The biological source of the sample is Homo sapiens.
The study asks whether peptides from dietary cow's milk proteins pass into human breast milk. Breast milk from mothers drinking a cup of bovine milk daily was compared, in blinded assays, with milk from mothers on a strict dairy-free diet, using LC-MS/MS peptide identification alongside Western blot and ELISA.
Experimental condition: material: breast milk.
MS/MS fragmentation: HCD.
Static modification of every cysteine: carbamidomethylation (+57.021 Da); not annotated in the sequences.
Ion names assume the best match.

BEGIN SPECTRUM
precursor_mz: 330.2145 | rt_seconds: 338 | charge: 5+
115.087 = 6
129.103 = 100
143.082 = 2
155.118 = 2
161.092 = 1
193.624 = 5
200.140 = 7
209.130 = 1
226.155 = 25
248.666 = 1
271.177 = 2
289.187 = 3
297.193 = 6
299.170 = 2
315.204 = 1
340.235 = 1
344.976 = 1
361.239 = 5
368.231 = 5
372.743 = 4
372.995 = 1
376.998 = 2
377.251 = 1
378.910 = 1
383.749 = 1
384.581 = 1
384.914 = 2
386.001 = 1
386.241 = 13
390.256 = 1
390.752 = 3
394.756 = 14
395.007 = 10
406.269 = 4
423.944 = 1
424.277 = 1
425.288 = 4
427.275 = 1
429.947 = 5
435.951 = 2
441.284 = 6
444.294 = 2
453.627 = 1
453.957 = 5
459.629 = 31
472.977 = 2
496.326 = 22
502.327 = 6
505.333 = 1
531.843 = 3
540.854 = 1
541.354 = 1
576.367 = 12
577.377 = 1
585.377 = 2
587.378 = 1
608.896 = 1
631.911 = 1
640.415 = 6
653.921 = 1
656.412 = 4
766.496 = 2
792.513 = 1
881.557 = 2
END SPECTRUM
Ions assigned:
115.087	a2+
143.082	b2+
161.092	y2+
193.624	y4++
248.666	b5++
271.177	b3+
289.187	y3+
297.193	int. AKP
340.235	a4+
368.231	b4+
383.749	b8++
384.581	y12+++
386.241	y4+
425.288	int. AKPK
427.275	y13+++
441.284	y9++
453.627	b14+++
459.629	y14+++
496.326	b5+
502.327	y15+++
505.333	y10++
531.843	b11++
540.854	y11++
541.354	y11++ M+1
576.367	y12++
585.377	y6+
640.415	y13++
656.412	y7+
766.496	b8+
881.557	y9+
First choice: AAKPKAAKPKAAKPKAA
Match probability: 0.99
PTMs: none | Molecular formula: C75H135N23O18 | Calculated monoisotopic mass: 1646.0355 Da | Precursor mass error: +0.3 ppm | Matched intensity: 42% | Organism: Homo sapiens